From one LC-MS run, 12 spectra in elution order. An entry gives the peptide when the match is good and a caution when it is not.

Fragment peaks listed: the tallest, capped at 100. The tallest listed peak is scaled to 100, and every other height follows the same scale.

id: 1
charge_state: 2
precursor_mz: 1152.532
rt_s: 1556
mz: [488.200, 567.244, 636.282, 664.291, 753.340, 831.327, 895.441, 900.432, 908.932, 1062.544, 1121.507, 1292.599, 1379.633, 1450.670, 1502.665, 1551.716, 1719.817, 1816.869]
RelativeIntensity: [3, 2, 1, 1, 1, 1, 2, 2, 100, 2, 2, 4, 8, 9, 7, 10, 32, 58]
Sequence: AAEDTPPATASS[Formyl]DSSSTTAAAAPAK
Certainty: 30%
Close rivals: anything else [70%]
Explained peaks:
1062.544 y12
1292.599 y14
1379.633 y15
1450.670 y16
1551.716 y17
1719.817 y19
1816.869 y20
908.932 y20(2+)
488.200 b5
753.340 b8
567.244 b6-18
664.291 b7-18

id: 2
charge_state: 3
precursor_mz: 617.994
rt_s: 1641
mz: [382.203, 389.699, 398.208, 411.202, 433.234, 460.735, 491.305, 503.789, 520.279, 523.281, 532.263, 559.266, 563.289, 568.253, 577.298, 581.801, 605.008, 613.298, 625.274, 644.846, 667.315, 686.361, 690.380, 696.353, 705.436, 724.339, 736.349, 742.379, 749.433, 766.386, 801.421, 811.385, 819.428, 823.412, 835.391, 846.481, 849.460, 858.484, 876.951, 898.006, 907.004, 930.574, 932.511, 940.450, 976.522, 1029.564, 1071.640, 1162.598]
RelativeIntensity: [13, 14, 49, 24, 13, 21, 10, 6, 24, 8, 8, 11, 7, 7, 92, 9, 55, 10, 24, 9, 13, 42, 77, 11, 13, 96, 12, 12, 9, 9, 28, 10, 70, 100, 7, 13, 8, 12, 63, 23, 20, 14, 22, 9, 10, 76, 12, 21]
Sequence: VGGSTH[Carbamidomethyl]QVPIEIGSTQGK
Certainty: 65%
Close rivals: anything else [35%]
Explained peaks:
520.279 y5
577.298 y6
690.380 y7
819.428 y8
932.511 y9
1029.564 y10
876.951 y17(2+)
724.339 b7
823.412 b8
460.735 b9(2+)
1162.598 b11
581.801 b11(2+)
801.421 y8-18

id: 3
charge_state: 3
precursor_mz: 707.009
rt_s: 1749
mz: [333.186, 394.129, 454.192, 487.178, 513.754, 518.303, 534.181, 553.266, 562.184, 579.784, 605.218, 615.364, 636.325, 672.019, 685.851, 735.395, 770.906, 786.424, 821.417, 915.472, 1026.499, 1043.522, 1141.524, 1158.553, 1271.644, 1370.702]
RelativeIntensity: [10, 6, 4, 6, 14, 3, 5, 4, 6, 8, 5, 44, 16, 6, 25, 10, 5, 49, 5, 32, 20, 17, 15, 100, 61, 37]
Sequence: YDDNAAVVIDQEGNPK[Carbamidomethyl]GTR
Certainty: 70%
Close rivals: anything else [30%]
Explained peaks:
333.186 y3
518.303 y4
615.364 y5
786.424 y7
915.472 y8
1043.522 y9
1158.553 y10
579.784 y10(2+)
1271.644 y11
636.325 y11(2+)
1370.702 y12
685.851 y12(2+)
735.395 y13(2+)
770.906 y14(2+)
394.129 b3
1026.499 y9-17
513.754 y9-17(2+)
1141.524 y10-17
562.184 b5-17

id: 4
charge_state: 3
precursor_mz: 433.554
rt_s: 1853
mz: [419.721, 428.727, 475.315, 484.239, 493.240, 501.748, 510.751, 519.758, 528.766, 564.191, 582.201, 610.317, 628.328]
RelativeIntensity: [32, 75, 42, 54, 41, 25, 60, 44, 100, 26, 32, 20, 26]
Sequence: ELAEDIESLKK with an aluminium ion in place of three protons (+23.958 Da) (unlocalised)
Certainty: 90%
Explained peaks:
475.315 y4
428.727 y7(2+)
493.240 y8(2+)
528.766 y9(2+)
582.201 b5
419.721 y7-18(2+)
484.239 y8-18(2+)
519.758 y9-18(2+)
564.191 b5-18

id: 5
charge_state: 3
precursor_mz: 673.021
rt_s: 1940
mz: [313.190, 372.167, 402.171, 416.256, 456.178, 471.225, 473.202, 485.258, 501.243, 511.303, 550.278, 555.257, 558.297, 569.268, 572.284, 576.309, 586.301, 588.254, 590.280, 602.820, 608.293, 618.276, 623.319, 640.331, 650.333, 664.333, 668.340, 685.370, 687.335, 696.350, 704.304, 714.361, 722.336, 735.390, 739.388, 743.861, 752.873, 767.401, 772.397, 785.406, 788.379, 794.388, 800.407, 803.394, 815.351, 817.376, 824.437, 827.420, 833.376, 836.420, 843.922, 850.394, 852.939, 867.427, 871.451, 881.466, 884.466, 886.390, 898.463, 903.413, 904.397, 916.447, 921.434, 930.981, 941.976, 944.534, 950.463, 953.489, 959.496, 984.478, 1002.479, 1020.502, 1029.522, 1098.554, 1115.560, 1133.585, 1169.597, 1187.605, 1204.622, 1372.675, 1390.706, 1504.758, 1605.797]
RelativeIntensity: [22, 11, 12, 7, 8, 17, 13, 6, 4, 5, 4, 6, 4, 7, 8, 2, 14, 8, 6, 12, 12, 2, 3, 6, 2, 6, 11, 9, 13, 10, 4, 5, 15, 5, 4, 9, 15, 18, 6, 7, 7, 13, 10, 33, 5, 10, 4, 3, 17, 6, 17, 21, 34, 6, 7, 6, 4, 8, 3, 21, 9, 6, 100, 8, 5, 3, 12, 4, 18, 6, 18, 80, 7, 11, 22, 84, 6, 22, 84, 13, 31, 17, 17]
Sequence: no peptide assigned

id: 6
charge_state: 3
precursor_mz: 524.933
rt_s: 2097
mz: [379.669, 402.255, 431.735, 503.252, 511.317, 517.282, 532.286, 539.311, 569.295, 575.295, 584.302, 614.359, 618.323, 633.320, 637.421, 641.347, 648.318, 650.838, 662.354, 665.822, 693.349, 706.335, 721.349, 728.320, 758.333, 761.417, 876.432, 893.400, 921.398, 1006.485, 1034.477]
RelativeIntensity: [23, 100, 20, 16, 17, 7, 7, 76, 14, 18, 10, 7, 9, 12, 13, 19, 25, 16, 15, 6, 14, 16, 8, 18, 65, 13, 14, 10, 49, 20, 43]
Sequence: not identified

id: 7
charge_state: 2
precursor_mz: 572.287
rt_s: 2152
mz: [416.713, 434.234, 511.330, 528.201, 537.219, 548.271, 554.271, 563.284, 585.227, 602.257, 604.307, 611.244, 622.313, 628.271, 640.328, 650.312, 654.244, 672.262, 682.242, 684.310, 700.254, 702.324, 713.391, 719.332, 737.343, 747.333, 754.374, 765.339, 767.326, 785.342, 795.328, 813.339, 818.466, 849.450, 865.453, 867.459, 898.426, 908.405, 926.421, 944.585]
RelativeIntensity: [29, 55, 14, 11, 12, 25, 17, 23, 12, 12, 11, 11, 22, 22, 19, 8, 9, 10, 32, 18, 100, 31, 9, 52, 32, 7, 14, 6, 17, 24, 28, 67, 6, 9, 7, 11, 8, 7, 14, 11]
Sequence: EFLNGDLIAK and an aluminium ion in place of three protons (+23.958 Da), position not fixed by the fragments
Certainty: 90%
Explained peaks:
640.328 y6
754.374 y7
867.459 y8
434.234 y8(2+)
700.254 b6
813.339 b7
926.421 b8
622.313 y6-18
737.343 y7-17
849.450 y8-18
682.242 b6-18
795.328 b7-18
908.405 b8-18
672.262 a6
785.342 a7
898.426 a8
563.284 p-18(2+)

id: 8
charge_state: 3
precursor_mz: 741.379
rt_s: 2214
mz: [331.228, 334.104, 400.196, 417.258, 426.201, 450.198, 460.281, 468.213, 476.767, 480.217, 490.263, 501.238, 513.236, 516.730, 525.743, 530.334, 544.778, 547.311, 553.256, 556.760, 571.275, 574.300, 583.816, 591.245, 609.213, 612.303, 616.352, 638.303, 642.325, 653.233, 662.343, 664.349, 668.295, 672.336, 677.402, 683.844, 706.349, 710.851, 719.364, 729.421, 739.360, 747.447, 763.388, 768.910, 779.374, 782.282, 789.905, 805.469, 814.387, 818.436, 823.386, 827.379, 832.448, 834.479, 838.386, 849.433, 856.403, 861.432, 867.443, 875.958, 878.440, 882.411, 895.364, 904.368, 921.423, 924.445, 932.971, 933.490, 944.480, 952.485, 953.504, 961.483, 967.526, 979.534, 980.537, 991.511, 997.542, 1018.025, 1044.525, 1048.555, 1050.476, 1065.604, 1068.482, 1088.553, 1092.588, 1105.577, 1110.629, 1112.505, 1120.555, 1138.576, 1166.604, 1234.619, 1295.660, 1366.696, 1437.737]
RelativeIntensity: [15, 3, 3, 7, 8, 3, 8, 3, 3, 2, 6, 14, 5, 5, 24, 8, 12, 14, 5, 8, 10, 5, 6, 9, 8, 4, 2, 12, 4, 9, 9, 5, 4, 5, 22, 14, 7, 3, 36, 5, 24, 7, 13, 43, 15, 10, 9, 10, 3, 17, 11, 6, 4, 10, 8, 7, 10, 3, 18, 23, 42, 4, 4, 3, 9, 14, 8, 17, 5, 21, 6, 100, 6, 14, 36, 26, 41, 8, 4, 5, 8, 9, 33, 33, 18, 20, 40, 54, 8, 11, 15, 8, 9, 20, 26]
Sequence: DALGNDVVAAEWLKTHGPGDR picked at isotope +1
Certainty: 99%
Monoisotopic mass: 2220.0923 Da | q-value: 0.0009
Explained peaks:
501.238 y5
638.303 y6
739.360 y7
867.443 y8
980.537 y9
1166.604 y10
583.816 y10(2+)
1295.660 y11
1366.696 y12
683.844 y12(2+)
1437.737 y13
719.364 y13(2+)
768.910 y14(2+)
818.436 y15(2+)
875.958 y16(2+)
932.971 y17(2+)
961.483 y18(2+)
1018.025 y19(2+)
849.433 y8-18
710.851 y13-17(2+)
924.445 y17-17(2+)
952.485 y18-18(2+)
1044.525 y20-18(2+)
668.295 b7-17
838.386 b9-17

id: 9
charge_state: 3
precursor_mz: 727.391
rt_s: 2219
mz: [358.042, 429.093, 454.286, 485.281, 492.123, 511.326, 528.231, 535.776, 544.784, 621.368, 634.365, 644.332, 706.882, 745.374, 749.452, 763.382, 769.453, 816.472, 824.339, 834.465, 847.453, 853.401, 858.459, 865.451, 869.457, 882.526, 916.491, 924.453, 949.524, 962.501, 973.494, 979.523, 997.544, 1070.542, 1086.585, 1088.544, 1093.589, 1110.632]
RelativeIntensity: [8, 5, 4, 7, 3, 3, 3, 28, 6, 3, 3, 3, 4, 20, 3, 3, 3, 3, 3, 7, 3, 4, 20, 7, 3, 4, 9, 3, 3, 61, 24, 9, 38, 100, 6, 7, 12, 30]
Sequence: unknown

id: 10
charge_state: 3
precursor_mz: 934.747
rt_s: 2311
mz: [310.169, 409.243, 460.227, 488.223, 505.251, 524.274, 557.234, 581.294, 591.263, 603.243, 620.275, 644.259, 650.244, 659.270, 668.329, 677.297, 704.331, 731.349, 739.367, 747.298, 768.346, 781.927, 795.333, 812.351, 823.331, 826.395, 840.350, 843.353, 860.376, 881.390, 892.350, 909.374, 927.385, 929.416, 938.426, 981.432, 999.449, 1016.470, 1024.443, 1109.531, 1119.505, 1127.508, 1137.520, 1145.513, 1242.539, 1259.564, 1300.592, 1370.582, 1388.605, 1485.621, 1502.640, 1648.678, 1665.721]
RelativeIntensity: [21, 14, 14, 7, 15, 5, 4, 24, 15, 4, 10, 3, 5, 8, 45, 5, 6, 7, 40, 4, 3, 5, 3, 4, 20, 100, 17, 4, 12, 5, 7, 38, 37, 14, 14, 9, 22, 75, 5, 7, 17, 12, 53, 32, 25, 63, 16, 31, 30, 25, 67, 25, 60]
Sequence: YGANVDGYSPIYNENEW[Trp->Kynurenin]SASGDVYK
Certainty: 90%
Monoisotopic mass: 2801.2093 Da | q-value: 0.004 | From protein: Photosystem II 10 kDa polypeptide, chloroplastic (PSBR, P27202)
Explained peaks:
409.243 y3
524.274 y4
581.294 y5
668.329 y6
739.367 y7
826.395 y8
1016.470 y9
1145.513 y10
1259.564 y11
1388.605 y12
1502.640 y13
1665.721 y14
938.426 y16(2+)
620.275 b6
677.297 b7
840.350 b8
927.385 b9
1024.443 b10
1137.520 b11
1300.592 b12
999.449 y9-17
1127.508 y10-18
1242.539 y11-17
1370.582 y12-18
1485.621 y13-17
1648.678 y14-17
881.390 y15-17(2+)
929.416 y16-18(2+)
488.223 b5-17
603.243 b6-17
659.270 b7-18
823.331 b8-17
909.374 b9-18
1119.505 b11-18
1109.531 a11

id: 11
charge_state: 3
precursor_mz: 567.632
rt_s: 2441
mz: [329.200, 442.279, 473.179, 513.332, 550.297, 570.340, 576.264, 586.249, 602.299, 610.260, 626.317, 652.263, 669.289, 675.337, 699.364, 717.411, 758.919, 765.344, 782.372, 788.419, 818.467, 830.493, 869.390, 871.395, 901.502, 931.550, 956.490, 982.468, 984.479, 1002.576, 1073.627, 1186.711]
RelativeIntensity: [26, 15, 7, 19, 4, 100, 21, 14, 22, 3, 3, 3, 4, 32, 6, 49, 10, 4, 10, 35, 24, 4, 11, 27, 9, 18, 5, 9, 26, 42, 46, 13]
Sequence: KDW[Oxidation]GVPGDLFGALPGR
Certainty: 35%
Close rivals: anything else [65%]
Explained peaks:
442.279 y4
570.340 y6
717.411 y7
830.493 y8
550.297 y11(2+)
602.299 b5
871.395 b8
984.479 b9
956.490 a9

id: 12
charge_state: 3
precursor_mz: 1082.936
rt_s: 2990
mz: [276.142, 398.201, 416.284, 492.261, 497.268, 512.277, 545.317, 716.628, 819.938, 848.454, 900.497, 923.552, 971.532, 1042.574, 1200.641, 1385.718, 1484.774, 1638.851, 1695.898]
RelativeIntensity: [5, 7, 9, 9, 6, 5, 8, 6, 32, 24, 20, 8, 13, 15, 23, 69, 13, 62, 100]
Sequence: VSAASVIAAGLAVGLASIGPGVGQGTAAGQAVEGIAR
Certainty: 60%
Close rivals: anything else [40%]
Explained peaks:
545.317 y5
900.497 y9
971.532 y10
1042.574 y11
1200.641 y13
1385.718 y15
1484.774 y16
1638.851 y18
819.938 y18(2+)
1695.898 y19
848.454 y19(2+)
398.201 b5-18
497.268 b6-18

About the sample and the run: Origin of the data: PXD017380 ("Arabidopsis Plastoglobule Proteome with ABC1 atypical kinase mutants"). This sample is of Arabidopsis thaliana origin. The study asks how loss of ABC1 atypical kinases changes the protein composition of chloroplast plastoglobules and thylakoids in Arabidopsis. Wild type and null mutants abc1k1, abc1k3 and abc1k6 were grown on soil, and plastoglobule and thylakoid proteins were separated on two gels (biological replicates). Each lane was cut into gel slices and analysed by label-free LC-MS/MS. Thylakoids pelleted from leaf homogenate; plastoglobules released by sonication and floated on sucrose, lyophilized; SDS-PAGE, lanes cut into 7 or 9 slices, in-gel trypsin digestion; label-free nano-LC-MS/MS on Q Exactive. The sample: strain: Col-0; time: 2.5 weeks growth; medium: soil, 16 hour photoperiod. Digestion: trypsin. Instrument of acquisition: Q Exactive.